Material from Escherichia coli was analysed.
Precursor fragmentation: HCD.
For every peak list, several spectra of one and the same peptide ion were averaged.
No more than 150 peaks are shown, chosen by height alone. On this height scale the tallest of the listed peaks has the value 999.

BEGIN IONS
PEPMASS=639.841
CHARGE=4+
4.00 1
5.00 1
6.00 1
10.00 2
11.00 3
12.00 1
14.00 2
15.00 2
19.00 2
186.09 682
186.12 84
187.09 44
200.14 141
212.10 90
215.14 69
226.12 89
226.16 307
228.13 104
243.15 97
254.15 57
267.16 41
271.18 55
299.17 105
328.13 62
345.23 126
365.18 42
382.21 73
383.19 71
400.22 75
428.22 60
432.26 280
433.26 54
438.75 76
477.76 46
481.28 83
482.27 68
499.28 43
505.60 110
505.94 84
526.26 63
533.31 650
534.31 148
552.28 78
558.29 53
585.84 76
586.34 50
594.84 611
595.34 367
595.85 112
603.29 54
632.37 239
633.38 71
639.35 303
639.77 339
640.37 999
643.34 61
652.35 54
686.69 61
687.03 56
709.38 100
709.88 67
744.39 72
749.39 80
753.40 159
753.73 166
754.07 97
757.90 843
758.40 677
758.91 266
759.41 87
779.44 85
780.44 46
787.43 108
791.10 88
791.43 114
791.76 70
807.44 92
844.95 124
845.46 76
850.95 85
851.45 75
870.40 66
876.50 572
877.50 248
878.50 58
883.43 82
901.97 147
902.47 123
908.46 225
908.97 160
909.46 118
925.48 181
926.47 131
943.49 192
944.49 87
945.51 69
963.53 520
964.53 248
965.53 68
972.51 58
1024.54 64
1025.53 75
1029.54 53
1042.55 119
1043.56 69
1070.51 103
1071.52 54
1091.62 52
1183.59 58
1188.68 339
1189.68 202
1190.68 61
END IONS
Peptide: ANITVNKN(deam)SVPNDPKSPFVTSGIR
Reliability: 95%
Other possibilities: none
PTMs: deamidation on N8
Elemental formula: C111H182N32O37
Share of listed intensity explained: 79%
Backbone bonds with an ion: 20 of 23
Protein's organism: Escherichia coli
Peak assignments: b2 = 186.09, b2 M+1 = 187.09, int NI-CO = 200.14, int PN = 212.10, int IT = 215.14, int PK = 226.16, int NI = 228.13, int NK = 243.15, y5 2+ = 267.16, a3 = 271.18, b3 = 299.17, y3 = 345.23, b4-H2O = 382.21, b4-NH3 = 383.19, b4 = 400.22, int DPKS = 428.22, y4 = 432.26, y4 M+1 = 433.26, y8 2+ = 438.75, b5-H2O = 481.28, y9 2+ = 482.27, b5 = 499.28, y14 3+ = 505.60, y14 3+ M+1 = 505.94, y5 = 533.31, y5 M+1 = 534.31, int PNDPK = 552.28, y11-H2O 2+ = 585.84, y11-H2O 2+ M+1 = 586.34, y11 2+ = 594.84, y11 2+ M+1 = 595.34, y11 2+ M+2 = 595.85, y6 = 632.37, y6 M+1 = 633.38, y12 2+ = 652.35, y19 3+ = 686.69, y19 3+ M+1 = 687.03, y13 2+ = 709.38, y13 2+ M+1 = 709.88, y14-NH3 2+ = 749.39, y21 3+ = 753.40, y21 3+ M+1 = 753.73, y21 3+ M+2 = 754.07, y14 2+ = 757.90, y14 2+ M+1 = 758.40, y14 2+ M+2 = 758.91, y14 2+ M+3 = 759.41, y7 = 779.44, y7 M+1 = 780.44, y22 3+ = 791.10, y22 3+ M+1 = 791.43, y22 3+ M+2 = 791.76, y15 2+ = 807.44, y16 2+ = 850.95, y16 2+ M+1 = 851.45, y8 = 876.50, y8 M+1 = 877.50, y8 M+2 = 878.50, y17 2+ = 908.46, y17 2+ M+1 = 908.97, y17 2+ M+2 = 909.46, b9-H2O = 925.48, b9-H2O M+1 = 926.47, b9 = 943.49, b9 M+1 = 944.49, b9 M+2 = 945.51, y9 = 963.53, y9 M+1 = 964.53, y9 M+2 = 965.53, y18 2+ = 972.51, b10-H2O = 1024.54, b10-NH3 = 1025.53, y19 2+ = 1029.54, b10 = 1042.55, b10 M+1 = 1043.56, y10 = 1091.62, y11 = 1188.68, y11 M+1 = 1189.68, y11 M+2 = 1190.68